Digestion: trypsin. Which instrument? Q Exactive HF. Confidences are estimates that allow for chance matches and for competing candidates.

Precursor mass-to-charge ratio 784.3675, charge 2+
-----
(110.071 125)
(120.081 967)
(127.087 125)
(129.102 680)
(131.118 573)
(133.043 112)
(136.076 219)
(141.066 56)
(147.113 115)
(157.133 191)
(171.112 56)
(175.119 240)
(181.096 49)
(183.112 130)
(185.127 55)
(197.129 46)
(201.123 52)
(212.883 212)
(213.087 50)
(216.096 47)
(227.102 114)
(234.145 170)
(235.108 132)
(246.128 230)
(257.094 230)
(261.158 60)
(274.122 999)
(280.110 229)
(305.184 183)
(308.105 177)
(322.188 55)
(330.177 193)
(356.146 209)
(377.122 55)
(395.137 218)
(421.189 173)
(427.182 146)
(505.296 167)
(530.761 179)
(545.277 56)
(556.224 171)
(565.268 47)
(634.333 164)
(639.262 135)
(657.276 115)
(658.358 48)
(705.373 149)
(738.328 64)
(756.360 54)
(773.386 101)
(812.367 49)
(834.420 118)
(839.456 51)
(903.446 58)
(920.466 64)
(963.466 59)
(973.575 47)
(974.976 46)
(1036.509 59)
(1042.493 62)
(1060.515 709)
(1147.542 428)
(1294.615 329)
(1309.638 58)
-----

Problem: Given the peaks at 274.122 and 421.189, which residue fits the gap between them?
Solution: Gap 147.067: phenylalanine (F), residue mass 147.068.

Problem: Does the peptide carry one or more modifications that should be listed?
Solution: Yes. To report: carbamidomethylation on C2.

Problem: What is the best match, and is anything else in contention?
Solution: IC[Carbamidomethyl]FSPEEAETVASK
ID confidence: almost certain

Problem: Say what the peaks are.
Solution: y1 +K (147.113) | y2 +S (234.145) | y3 +A (305.184) | y5 +TV (505.296) | y6 +E (634.333) | y7 +A (705.373) | y8 +E (834.420) | y9 +E (963.466) | y10 +P (1060.515) | y10++ (530.761) | y11 +S (1147.542) | y12 +F (1294.615) | b2 +IC[Carbamidomethyl] (274.122) | b3 +F (421.189) | y1-H2O (129.102) | y10-H2O (1042.493) | y11-H2O++ (565.268) | a2 (246.128) | internal-VA (171.112) | internal-TV-H2O (183.112) | internal-TV (201.123) | internal-PE (227.102) | internal-FS (235.108) | internal-C[Carbamidomethyl]F-CO (280.110) | internal-C[Carbamidomethyl]F (308.105) | internal-PEE (356.146) | internal-C[Carbamidomethyl]FS (395.137) | internal-PEEA (427.182) | internal-PEEAE (556.224) | internal-PEEAET (657.276) | immonium F (120.081) | immonium C(cam) (133.043)

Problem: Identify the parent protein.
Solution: Succinate--CoA ligase [ADP-forming] subunit beta, mitochondrial (DPMN_137874, A0A9D4G698), residues 106 to 119.

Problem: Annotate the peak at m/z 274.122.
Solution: For m/z 274.122, the assignment is b2: the first 2 residues (IC), charge 1+.

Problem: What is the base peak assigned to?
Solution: The m/z 274.122 peak is b2, meaning the first 2 residues (IC), charge 1+.